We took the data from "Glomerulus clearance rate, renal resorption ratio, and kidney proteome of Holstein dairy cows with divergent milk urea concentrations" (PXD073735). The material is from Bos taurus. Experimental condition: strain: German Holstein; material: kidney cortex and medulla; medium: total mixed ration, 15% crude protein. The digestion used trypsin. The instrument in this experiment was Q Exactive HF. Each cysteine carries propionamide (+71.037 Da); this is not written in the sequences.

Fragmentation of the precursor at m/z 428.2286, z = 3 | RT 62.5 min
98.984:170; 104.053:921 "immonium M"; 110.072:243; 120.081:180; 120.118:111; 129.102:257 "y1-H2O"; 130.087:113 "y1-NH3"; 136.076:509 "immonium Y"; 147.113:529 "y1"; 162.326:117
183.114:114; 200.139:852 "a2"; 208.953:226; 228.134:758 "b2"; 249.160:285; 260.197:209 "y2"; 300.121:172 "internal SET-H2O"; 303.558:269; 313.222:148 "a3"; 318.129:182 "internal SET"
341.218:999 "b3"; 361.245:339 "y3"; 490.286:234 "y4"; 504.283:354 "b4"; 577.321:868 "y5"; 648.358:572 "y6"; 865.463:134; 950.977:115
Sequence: NILYMASETIK
Posterior probability: 0.99
Also possible: none
Mods: none | Chemical formula: C57H95N13O18S | Error: +0.1 ppm | Share of listed intensity explained: 80% | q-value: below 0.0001 | Order not shown by the fragments: N1-I2